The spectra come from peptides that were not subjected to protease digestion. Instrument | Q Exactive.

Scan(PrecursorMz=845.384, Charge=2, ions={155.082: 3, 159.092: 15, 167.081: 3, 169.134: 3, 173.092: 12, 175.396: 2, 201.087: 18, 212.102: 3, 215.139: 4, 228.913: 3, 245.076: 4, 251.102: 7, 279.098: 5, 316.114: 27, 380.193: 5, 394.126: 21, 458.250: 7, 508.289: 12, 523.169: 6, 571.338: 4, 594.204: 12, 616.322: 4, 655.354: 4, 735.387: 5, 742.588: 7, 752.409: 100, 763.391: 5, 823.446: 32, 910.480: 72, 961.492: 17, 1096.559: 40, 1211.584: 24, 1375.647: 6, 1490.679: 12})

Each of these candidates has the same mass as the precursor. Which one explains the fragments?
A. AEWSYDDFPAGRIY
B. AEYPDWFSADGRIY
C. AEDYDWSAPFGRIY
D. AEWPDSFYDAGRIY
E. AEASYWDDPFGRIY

Candidate C. Matched b and y ions: 3 for A, 2 for B, 10 for C, 2 for D and 4 for E.

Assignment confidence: 99%
Identified fragments: 752.409 [y_6] | 910.480 [y_8] | 1096.559 [y_9] | 823.446 [y_7] | 316.114 [b_3] | 1211.584 [y_10] | 394.126 [internal DYD] | 201.087 [b_2] | 159.092 [imm. W] | 1490.679 [b_13-H2O] | 508.289 [y_4] | 594.204 [b_5] | 173.092 [a_2] | 458.250 [internal PFGR] | 251.102 [internal DY-CO] | 523.169 [internal EDYD] | 279.098 [internal DY] | 735.387 [y_6-NH3] | 655.354 [y_5] | 245.076 [internal ED] | 571.338 [internal PFGRI]